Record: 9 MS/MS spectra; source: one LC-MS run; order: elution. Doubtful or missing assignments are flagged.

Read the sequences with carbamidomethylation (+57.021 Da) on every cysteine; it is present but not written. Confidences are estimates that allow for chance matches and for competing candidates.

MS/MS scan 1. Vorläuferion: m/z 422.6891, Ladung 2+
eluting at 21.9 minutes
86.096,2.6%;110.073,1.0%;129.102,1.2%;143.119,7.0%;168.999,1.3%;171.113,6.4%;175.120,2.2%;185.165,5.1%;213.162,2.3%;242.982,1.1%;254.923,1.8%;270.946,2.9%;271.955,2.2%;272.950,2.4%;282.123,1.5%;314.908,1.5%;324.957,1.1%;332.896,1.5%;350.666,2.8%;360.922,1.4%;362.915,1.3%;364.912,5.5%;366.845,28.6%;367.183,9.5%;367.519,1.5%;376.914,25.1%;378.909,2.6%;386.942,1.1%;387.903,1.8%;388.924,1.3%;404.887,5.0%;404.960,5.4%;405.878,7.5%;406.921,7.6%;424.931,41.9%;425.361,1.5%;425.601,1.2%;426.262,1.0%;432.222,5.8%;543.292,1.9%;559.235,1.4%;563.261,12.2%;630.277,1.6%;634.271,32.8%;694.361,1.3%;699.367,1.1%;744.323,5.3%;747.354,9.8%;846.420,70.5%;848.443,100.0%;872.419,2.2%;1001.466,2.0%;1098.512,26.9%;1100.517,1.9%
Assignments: -
Rank 1: no reliable match
Precursor neutral mass: 843.364 Da

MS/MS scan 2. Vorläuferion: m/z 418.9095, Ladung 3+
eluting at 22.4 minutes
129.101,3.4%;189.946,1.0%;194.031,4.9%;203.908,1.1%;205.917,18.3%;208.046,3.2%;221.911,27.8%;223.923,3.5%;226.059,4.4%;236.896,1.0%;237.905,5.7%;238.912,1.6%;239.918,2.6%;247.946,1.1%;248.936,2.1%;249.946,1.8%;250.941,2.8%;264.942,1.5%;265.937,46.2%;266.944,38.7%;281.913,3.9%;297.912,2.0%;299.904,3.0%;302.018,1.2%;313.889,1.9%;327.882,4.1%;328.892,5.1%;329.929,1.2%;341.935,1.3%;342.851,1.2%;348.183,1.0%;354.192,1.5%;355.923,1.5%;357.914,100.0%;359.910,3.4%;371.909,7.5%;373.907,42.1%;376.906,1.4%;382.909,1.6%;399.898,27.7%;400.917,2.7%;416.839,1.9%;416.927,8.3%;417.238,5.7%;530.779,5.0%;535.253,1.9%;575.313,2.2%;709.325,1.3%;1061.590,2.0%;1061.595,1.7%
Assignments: -
Rank 1: no reliable match
Precursor neutral mass: 1253.707 Da

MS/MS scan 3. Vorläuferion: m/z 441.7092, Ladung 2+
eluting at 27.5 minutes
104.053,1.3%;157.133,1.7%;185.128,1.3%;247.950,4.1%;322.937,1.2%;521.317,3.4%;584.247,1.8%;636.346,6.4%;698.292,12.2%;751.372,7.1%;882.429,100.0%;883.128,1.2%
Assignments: y5 = 584.247, y6 = 698.292, b2 = 185.128, a2 = 157.133
Rank 1: ALNGCGYK, probability 80%
Precursor neutral mass: 881.404 Da

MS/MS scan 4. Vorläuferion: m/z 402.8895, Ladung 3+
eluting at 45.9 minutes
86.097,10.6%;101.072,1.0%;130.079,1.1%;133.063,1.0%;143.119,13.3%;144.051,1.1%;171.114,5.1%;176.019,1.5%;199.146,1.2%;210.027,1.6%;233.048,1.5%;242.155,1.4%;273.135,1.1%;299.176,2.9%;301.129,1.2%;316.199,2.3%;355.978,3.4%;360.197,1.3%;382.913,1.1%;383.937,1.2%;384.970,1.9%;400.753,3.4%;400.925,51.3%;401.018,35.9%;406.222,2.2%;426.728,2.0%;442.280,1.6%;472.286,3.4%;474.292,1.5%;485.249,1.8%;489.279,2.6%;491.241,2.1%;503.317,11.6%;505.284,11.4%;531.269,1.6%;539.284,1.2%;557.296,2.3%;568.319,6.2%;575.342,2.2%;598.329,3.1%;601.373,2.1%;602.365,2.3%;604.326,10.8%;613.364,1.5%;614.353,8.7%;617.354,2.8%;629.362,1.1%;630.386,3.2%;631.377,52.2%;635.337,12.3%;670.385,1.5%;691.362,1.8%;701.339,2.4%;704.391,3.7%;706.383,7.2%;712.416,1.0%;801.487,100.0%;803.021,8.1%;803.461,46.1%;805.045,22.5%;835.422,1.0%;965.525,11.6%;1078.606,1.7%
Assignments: y7^2 = 426.728, y8 = 965.525, y9 = 1078.606, y10^2 = 568.319, y5-NH3 = 635.337, a2 = 101.072, immonium L/I = 86.097
Rank 1: AGIIEAYRTGR, probability 40%
Precursor neutral mass: 1205.647 Da

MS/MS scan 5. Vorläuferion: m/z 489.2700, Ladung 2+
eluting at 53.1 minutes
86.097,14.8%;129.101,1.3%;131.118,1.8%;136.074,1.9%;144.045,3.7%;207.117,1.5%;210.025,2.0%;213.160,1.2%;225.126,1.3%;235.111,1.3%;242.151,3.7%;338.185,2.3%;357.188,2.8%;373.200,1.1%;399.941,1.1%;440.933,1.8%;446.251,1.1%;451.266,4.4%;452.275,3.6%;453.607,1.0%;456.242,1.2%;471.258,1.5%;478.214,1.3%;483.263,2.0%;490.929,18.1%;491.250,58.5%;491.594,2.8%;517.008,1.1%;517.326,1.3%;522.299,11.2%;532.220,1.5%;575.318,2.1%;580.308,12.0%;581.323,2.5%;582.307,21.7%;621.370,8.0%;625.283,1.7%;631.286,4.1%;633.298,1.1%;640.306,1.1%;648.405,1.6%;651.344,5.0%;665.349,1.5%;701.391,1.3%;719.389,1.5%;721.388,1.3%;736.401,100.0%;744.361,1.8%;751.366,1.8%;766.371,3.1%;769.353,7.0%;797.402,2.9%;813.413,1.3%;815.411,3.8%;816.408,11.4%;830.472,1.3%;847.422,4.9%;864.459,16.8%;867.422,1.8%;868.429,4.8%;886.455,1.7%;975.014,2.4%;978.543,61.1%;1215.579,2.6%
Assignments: y3 = 451.266, y4 = 522.299, y5 = 621.370, y6 = 736.401, y7 = 864.459, b2 = 242.151, b4 = 456.242, y7-NH3 = 847.422, b2-NH3 = 225.126, immonium L/I = 86.097, immonium Y = 136.074
Rank 1: IQDVAYLR, probability 70%
Precursor neutral mass: 976.525 Da

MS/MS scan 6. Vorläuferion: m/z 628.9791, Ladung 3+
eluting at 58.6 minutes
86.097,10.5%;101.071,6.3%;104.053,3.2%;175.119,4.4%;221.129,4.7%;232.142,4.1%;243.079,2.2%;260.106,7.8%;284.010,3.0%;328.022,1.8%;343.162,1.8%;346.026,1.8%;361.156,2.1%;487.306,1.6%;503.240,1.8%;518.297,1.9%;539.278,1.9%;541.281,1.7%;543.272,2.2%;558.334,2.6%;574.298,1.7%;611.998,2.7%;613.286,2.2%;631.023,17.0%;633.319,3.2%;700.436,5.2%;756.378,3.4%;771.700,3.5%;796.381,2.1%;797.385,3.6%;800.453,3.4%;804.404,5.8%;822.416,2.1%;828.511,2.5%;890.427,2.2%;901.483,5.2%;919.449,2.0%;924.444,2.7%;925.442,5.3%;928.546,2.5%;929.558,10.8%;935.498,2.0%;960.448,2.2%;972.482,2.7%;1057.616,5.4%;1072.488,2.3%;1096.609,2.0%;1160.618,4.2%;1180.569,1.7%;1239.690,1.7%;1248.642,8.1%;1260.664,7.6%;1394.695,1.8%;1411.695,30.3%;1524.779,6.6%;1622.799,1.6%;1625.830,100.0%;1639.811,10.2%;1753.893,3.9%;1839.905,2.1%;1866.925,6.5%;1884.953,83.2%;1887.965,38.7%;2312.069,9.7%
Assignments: y1 = 175.119, y2 = 232.142, y12^2 = 574.298, y13 = 1248.642, y14 = 1411.695, y15 = 1524.779, y16 = 1625.830, y17 = 1753.893, b2 = 260.106, b3 = 361.156, y5-NH3 = 543.272, y10-NH3 = 960.448, y16-H2O^2 = 804.404, b2-NH3 = 243.079, immonium L/I = 86.097, immonium Q = 101.071, immonium M = 104.053
Rank 1: MQTLYTAVATSTGGRDGR, probability 90%
Backbone bonds with an ion: 8 of 17 | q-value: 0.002 | Species: Pseudomonas fluorescens | Precursor neutral mass: 1883.915 Da

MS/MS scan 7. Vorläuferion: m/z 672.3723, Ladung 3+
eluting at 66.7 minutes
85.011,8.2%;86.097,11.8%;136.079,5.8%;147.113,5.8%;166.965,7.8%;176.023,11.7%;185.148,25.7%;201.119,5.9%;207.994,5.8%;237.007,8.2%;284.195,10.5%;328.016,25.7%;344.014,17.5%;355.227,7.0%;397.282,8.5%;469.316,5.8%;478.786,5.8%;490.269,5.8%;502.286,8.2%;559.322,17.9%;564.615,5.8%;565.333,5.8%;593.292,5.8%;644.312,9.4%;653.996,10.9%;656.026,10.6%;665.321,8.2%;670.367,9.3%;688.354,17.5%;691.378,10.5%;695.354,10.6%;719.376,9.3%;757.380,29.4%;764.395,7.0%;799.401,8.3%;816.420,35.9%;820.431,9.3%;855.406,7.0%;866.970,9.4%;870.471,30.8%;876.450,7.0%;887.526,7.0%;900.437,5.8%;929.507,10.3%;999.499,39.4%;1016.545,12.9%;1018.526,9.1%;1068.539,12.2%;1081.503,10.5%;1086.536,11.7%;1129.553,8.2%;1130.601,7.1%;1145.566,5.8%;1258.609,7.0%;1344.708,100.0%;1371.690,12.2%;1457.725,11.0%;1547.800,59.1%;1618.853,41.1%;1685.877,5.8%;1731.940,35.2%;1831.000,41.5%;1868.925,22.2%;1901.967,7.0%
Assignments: -
Rank 1: unknown
Precursor neutral mass: 2014.095 Da

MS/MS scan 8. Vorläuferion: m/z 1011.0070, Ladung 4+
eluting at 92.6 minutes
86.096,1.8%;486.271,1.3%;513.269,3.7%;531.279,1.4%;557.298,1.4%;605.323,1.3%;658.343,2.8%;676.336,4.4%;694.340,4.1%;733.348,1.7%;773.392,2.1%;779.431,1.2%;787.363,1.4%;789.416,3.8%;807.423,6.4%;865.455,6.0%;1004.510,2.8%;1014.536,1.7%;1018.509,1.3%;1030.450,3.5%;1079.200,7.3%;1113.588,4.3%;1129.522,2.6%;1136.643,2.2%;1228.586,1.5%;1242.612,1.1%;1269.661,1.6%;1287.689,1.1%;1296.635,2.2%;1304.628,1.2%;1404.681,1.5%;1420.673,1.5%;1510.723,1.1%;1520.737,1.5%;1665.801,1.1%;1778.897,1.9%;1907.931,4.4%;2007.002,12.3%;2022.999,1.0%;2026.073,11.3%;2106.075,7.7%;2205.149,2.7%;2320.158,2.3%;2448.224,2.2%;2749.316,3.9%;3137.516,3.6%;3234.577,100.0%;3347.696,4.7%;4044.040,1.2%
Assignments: y8 = 865.455, y15 = 1665.801, y16 = 1778.897, y17 = 1907.931, y18 = 2007.002, y19 = 2106.075, y20 = 2205.149, y21 = 2320.158, y22 = 2448.224, y25 = 2749.316, y27^2 = 1520.737, y28 = 3137.516, y29 = 3234.577, y30 = 3347.696, b6 = 531.279, b7 = 694.340, b8 = 807.423, b6-H2O = 513.269, b7-H2O = 676.336, b8-H2O = 789.416, a8 = 779.431, PPYK internal = 486.271, immonium L/I = 86.096
Rank 1: TTGSALYIPPYKADDQDVVVELNNRFGPDAFTAQATR, probability 90%
Backbone bonds with an ion: 15 of 36 | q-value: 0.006 | Species: Pseudomonas fluorescens | Precursor neutral mass: 4039.999 Da

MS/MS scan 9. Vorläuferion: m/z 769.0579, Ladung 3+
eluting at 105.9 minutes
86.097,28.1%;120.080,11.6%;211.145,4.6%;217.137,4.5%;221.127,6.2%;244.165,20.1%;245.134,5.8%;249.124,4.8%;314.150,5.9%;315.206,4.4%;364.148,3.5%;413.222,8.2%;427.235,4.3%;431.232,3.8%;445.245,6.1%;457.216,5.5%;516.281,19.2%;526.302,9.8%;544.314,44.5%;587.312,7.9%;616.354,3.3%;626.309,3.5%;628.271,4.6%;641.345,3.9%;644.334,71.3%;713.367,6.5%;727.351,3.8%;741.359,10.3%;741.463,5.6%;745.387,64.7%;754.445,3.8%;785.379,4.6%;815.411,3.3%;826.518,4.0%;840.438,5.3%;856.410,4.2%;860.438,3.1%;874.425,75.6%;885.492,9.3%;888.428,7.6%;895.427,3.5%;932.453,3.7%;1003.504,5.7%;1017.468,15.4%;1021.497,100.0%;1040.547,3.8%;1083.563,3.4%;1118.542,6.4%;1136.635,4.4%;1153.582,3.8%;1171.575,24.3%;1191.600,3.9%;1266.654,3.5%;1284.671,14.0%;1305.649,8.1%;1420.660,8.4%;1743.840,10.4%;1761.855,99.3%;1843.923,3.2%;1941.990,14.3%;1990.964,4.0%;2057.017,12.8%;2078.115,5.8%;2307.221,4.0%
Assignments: y2 = 244.165, y3 = 315.206, y6 = 516.281, y7 = 587.312, y8 = 644.334, y9 = 745.387, y10 = 874.425, y11 = 1021.497, y13 = 1191.600, y15 = 1305.649, b2 = 245.134, b4 = 445.245, b5 = 544.314, b7 = 754.445, b8 = 885.492, y5-H2O^2 = 221.127, y10-H2O = 856.410, y11-H2O = 1003.504, y19-NH3 = 1743.840, b3-H2O = 314.150, b4-H2O = 427.235, b5-H2O = 526.302, b12-NH3 = 1153.582, b13-NH3 = 1266.654, a2 = 217.137, PL internal = 211.145, immonium L/I = 86.097, immonium F = 120.080
Rank 1: MLSIVPLMNGGGLFETGAGGSAPK isolated at M+1, probability 90%
Backbone bonds with an ion: 15 of 23 | Precursor neutral mass: 2304.152 Da (M+1 peak)

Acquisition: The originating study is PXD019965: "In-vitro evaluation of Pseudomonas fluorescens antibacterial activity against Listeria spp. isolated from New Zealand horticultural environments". The sample under study is from Pseudomonas fluorescens. Cultures grown 24 h in BHI broth, pelleted; whole-cell lysates urea-denatured, cysteines alkylated with iodoacetamide, trypsin digested; nanoLC-MS/MS on TripleTOF 6600 with information-dependent acquisition, ProteinPilot search against UniProt P. fluorescens. Cleavage enzyme: trypsin. The instrument was TripleTOF 6600.